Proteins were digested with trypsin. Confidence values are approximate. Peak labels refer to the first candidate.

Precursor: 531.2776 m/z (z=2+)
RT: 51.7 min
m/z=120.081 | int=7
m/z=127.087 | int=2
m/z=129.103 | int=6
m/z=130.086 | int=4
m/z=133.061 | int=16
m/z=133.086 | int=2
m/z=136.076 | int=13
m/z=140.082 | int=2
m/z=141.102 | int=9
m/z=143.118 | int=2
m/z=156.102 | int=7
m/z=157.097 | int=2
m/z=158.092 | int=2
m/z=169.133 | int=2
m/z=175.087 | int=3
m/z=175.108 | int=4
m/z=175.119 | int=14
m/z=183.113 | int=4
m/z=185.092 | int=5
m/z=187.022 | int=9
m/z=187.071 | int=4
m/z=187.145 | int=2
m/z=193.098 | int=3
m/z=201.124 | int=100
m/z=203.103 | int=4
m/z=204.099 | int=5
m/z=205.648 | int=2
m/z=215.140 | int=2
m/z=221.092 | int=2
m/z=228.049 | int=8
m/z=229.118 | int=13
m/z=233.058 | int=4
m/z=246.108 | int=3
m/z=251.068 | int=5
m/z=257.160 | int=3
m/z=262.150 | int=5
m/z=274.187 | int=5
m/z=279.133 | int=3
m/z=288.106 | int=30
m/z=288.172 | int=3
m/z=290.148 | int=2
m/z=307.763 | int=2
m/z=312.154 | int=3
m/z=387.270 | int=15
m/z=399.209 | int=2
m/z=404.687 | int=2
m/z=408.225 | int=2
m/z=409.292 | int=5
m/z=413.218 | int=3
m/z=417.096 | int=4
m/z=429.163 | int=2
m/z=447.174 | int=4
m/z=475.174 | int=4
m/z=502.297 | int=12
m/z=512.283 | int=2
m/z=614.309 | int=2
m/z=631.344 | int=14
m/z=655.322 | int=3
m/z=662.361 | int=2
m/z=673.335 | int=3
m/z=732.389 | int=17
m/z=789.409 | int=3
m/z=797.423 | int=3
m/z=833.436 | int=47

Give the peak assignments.
201.124 [a2], 833.436 [y7], 732.389 [y6], 387.270 [y3], 631.344 [y5], 175.119 [y1], 229.118 [b2], 502.297 [y4], 185.092 [internal-TT-18], 274.187 [y2], 447.174 [internal-TTED], 203.103 [internal-TT], 175.108 [internal-TT-28], 257.160 [y2-17], 312.154 [b3-18], 614.309 [y5-17], 158.092 [y1-17], 187.145 [internal-IT-28], 215.140 [internal-IT]

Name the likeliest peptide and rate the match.
DITTEDIVR
Conf.: 99%
Other contenders: none

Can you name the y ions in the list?
y1, y2, y3, y4, y5, y6 and y7.

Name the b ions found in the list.
b2.